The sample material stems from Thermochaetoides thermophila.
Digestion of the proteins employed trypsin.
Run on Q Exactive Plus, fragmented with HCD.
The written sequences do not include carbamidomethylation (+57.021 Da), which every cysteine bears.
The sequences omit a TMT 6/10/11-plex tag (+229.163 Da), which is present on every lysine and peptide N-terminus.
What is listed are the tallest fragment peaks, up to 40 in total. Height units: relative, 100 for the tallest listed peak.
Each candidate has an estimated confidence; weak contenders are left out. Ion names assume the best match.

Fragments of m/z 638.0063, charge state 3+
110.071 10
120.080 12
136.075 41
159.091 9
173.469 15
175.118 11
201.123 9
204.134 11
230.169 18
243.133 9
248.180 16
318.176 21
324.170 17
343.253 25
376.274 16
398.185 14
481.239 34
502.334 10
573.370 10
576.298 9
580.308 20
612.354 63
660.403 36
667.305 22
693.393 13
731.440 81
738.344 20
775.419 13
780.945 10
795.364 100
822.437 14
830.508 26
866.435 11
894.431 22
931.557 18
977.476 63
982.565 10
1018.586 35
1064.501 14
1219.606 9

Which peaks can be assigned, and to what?
| m/z | ion |
|---|---|
| 175.118 | y1 +R |
| 502.334 | y4 +LIT |
| 573.370 | y5 +A |
| 660.403 | y6 +S |
| 731.440 | y7 +A |
| 830.508 | y8 +V |
| 931.557 | y9 +T |
| 1018.586 | y10 +S |
| 667.305 | b4 |
| 738.344 | b5 +A |
| 795.364 | b6 +G |
| 894.431 | b7 +V |
| 1064.501 | b9-18 |
| 866.435 | a7 |
| 201.123 | TV internal |
| 136.075 | immonium Y |
| 230.169 | cleaved tag |

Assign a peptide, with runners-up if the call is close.
GYGCAGVSTVASALITR
Est. probability: 99%

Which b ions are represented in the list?
b4, b5, b6 and b7.

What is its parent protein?
glutaryl-CoA dehydrogenase (ETF) (CTHT_0016680, G0S2B8, Chaetomium thermophilum), residues 99 to 115.

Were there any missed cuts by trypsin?
No, none.